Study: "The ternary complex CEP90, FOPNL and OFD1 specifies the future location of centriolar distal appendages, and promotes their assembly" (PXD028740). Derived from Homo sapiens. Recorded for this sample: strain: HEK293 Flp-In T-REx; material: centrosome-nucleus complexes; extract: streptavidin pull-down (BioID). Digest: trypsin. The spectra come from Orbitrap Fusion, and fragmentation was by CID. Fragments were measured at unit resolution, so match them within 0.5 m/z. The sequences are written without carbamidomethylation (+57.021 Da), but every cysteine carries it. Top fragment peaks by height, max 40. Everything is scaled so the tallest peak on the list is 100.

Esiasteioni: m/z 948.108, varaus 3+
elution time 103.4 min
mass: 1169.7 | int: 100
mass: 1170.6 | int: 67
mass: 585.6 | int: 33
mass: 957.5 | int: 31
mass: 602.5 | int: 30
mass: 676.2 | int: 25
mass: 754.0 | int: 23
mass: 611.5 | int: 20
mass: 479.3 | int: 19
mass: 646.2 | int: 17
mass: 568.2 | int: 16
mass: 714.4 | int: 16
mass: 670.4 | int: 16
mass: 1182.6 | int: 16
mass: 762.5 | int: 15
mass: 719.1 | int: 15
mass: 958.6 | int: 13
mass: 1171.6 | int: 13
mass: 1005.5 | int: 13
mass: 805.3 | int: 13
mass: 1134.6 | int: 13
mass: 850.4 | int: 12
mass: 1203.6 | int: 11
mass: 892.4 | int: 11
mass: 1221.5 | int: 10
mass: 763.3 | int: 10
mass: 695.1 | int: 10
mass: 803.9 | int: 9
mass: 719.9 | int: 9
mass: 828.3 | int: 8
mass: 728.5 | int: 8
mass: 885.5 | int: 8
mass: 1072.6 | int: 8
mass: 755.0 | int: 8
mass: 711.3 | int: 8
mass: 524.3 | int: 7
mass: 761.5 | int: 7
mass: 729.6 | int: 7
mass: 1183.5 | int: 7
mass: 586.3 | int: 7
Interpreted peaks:
ion	m/z
y11	1169.7
y11 isotope	1170.6
y11(2+)	585.6
y9	957.5
b5	676.2
b10(2+)	611.5
y9(2+)	479.3
y6	646.2
y9 isotope	958.6
b8	1005.5
b6	805.3
b9	1134.6
b10-H2O	1203.6
b7	892.4
b10	1221.5
b14-H2O(2+)	828.3
b12(2+)	728.5
y10	1072.6
y7	761.5
Top candidate: RQFDEESLESFSSMPDPVDPTTVTK
Confidence: 0.99
Chemical formula: C122H188N30O46S
Monoisotopic mass: 2841.3015 Da
Intensity explained: 62%
Protein's organism: Homo sapiens
Precursor neutral mass: 2841.302 Da